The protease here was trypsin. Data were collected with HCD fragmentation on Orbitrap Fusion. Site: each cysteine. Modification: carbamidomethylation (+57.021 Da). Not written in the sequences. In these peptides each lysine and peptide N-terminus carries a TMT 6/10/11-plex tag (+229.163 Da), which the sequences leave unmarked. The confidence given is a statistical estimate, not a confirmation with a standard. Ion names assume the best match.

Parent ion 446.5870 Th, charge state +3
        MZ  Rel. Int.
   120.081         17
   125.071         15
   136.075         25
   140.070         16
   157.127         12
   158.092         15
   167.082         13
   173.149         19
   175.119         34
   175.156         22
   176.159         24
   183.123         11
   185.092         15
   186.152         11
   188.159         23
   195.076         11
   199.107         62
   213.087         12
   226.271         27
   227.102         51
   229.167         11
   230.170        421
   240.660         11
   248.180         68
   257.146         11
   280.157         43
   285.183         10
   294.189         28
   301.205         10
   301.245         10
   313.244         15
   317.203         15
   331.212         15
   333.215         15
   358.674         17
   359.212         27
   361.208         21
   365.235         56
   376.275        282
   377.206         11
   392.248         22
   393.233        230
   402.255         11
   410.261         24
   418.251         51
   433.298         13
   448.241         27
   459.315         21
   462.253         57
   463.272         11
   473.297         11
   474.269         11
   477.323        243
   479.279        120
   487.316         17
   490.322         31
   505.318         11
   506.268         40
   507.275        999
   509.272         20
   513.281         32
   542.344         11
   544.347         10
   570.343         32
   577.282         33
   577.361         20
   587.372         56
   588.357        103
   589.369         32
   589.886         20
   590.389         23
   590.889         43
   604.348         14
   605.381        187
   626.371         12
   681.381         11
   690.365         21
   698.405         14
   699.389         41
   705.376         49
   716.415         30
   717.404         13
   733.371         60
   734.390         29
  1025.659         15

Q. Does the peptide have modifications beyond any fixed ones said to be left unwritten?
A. No, none.

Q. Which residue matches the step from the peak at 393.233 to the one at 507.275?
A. A residue mass of 114.043, that of asparagine (N), matches the observed gap of 114.042.

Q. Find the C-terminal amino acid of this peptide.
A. It is lysine (K).

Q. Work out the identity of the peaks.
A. y1 at 376.28, y2 at 477.32, y3 at 605.38, b1 at 393.23, b2 at 507.28, b4 at 733.37, y2-H2O at 459.32, y3-H2O at 587.37, y3-NH3 at 588.36, y3-H2O 2+ at 294.19, y4-H2O at 716.42, a1 at 365.24, a2 at 479.28, a4 at 705.38, internal-PE-CO at 199.11, internal-PE at 227.10, imm. Y at 136.08, tag ion at 230.17

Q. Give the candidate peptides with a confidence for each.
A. {"YNPEQTK": 0.95}

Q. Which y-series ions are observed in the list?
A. y1, y2 and y3.